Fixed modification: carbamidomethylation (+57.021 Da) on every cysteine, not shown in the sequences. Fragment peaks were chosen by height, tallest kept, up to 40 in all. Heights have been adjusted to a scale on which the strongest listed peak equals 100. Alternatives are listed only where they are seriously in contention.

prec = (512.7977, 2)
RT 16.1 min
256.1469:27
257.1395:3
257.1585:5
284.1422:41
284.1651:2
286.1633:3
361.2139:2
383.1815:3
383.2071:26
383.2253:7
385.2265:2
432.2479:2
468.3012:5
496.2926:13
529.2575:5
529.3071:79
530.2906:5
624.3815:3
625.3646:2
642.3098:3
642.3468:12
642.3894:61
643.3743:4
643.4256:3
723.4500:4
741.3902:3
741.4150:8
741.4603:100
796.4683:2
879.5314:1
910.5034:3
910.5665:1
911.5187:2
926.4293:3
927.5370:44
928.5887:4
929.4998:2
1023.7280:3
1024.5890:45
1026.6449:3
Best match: PWVLPAVSR
Posterior probability: 99%
PTMs: none; Monoisotopic mass: 1023.5866 Da; Precursor mass error: -5.6 ppm; Matched intensity: 83%; Bonds covered: 6 of 8; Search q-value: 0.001
Ions assigned: 256.1469 [a2] | 284.1422 [b2] | 361.2139 [y3] | 383.2071 [b3] | 432.2479 [y4] | 496.2926 [b4] | 529.3071 [y5] | 624.3815 [y6-H2O] | 625.3646 [y6-NH3] | 642.3894 [y6] | 723.4500 [y7-H2O] | 741.4603 [y7] | 910.5034 [y8-NH3] | 927.5370 [y8] | 1024.5890 [precursor]

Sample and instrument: Digested with trypsin. For these measurements the instrument was autoflex and fragmentation was done by CID.